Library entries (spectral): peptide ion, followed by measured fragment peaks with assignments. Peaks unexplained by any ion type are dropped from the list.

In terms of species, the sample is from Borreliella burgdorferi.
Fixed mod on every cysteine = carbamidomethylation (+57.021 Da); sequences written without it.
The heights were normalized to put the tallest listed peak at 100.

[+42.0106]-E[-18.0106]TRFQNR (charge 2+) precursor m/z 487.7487
101.0711 [4] <immonium Q>
112.0871 [5] <immonium R-NH3>
120.0810 [21] <immonium F>
158.0926 [5] <y1-NH3>
175.1192 [16] <y1>
272.1357 [9] <y2-NH3>
289.1624 [13] <y2>
399.2098 [3] <y3-H2O>
400.1948 [12] <y3-NH3>
417.2210 [27] <y3>
478.7406 [4] <prec-H2O++>
547.2634 [13] <y4-NH3>
564.2895 [100] <y4>
Estimated probability: 90%

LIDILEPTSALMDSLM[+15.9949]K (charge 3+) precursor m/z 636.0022
129.1023 [58] <y1-H2O>
147.1127 [17] <y1>
199.1806 [100] <a2>
227.1753 [43] <b2>
230.1504 [19] <y2-CH4SO>
294.1487 [30] <y2>
342.2029 [66] <b3>
427.2940 [18] <a4>
430.2679 [15] <y4-CH4SO>
455.2888 [17] <b4>
471.2453 [26] <int(DILE)>
494.2664 [24] <y4>
545.2938 [23] <y5-CH4SO>
568.3727 [15] <b5>
605.2953 [13] <y11++>
609.2913 [38] <y5>
676.3351 [42] <y6-CH4SO>
697.4125 [11] <b6>
740.3327 [65] <y6>
789.4196 [19] <y7-CH4SO>
853.4201 [31] <y7>
860.4642 [16] <y8-CH4SO>
924.4529 [18] <y8>
947.4909 [13] <y9-CH4SO>
1011.4926 [17] <y9>
1145.5918 [18] <y11-CH4SO>
1192.5613 [10] <y11-NH3>
1209.5876 [20] <y11>
Estimated probability: 99%